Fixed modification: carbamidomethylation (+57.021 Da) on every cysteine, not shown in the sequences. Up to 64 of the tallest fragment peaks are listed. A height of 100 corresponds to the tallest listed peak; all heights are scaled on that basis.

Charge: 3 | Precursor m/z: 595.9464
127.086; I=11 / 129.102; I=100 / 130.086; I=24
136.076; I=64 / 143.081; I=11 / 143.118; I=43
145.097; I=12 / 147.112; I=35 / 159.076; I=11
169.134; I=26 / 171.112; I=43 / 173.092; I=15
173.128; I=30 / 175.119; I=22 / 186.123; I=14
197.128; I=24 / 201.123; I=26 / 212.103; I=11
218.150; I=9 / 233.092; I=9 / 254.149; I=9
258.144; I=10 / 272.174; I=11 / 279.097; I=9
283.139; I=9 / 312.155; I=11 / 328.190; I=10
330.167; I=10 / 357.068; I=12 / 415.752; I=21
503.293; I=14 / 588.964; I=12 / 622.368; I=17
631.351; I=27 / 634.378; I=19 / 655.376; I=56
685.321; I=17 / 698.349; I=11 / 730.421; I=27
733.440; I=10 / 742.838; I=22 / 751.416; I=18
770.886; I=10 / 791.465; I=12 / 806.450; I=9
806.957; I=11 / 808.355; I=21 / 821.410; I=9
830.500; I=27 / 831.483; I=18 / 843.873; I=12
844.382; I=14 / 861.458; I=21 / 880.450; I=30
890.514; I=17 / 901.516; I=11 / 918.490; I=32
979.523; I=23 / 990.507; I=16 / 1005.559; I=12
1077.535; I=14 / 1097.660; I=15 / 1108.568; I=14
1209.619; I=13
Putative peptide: VAMDCTEVEEGYKVR
Estimated probability: 90%
Modified residues: only the fixed ones; Formula: C74H120N20O27S2; Calculated monoisotopic mass: 1784.8073 Da; Precursor error: +5.6 ppm; Intensity explained: 31%; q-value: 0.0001; Neutral mass: 1784.817 Da; Stretches of unproven order: G11-V14
Identified fragments:
  136.08 imm. Y
  143.12 a2
  171.11 b2
  880.45 y7
  979.52 y8
  742.84 y12^2
  175.12 y1
  808.36 y13^2
  751.42 y6
  685.32 y11^2
  622.37 y5
  844.38 y14^2+i
  1108.57 y9
  1209.62 y10
  843.87 y14^2
  312.16 int(TEV-H2O)
  330.17 int(TEV)

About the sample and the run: Taxon: Nasonia vitripennis. Proteolysis: trypsin. These spectra were measured on Q Exactive HF.